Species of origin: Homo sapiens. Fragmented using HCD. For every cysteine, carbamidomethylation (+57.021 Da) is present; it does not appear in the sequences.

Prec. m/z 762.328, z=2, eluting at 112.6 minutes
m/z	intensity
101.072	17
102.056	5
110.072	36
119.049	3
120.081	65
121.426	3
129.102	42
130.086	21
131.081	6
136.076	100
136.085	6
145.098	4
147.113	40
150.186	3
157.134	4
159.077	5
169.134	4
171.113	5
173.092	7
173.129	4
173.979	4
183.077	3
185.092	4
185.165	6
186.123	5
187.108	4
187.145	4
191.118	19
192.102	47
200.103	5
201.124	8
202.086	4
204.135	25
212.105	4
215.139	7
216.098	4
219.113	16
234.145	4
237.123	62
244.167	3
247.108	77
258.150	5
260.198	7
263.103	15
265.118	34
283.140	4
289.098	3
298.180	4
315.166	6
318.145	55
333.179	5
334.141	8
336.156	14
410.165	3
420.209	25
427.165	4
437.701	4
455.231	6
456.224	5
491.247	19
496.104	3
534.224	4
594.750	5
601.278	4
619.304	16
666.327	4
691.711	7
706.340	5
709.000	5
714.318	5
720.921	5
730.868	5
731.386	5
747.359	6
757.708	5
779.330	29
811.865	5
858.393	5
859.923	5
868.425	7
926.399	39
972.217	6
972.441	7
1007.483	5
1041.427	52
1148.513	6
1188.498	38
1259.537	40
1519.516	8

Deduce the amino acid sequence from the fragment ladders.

The precursor has m/z 762.328 and charge 2+, which gives a neutral mass of 1522.641 Da.

y fragments, read from the C-terminus, starting with one water and one proton (19.018):
y1 147.113: +128.095 = K
y2 204.135: +57.022 = G
y3 333.179: +129.044 = E
y4 420.209: +87.030 = S
y5 491.247: +71.038 = A
y6 619.304: +128.057 = Q
y7 779.330: +160.026 = C(+57.02)
y8 926.399: +147.069 = F
y9 1041.427: +115.028 = D
y10 1188.498: +147.071 = F
y11 1259.537: +71.039 = A
MH+ minus the last y ion: 264.11 = a gap (could be T + Y, in either order)

b ladder from the N-terminus, baseline proton = 1.007:
b2 265.118: +264.111 = a gap (could be T + Y, in either order)
b3 336.156: +71.038 = A

These singly charged ions give only part of the sequence: (264.111 Da)AFDFCQASEGK.

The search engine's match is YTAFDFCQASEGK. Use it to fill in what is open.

The gap of 264.111 is YT, calculated 264.111.
Calculated mass 1522.640 Da; observed 1522.641 Da.

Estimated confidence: very strong
Identified fragments:
* 101.072 = imm. Q
* 102.056 = imm. E
* 120.081 = imm. F
* 129.102 = y1-H2O
* 130.086 = y1-NH3
* 131.081 = int(AS-CO)
* 136.076 = imm. Y
* 145.098 = int(TA-CO)
* 147.113 = y1
* 159.077 = int(AS)
* 173.092 = int(TA)
* 186.123 = y2-H2O
* 187.108 = y2-NH3
* 191.118 = int(AF-CO)
* 200.103 = int(QA)
* 204.135 = y2
* 219.113 = int(AF)
* 237.123 = a2
* 247.108 = b2-H2O
* 263.103 = int(FD)
* 265.118 = b2
* 289.098 = int(CQ)
* 315.166 = y3-H2O
* 318.145 = b3-H2O
* 333.179 = y3
* 334.141 = int(AFD)
* 336.156 = b3
* 420.209 = y4
* 491.247 = y5
* 594.750 = y10²⁺
* 619.304 = y6
* 779.330 = y7
* 926.399 = y8
* 1041.427 = y9
* 1188.498 = y10
* 1259.537 = y11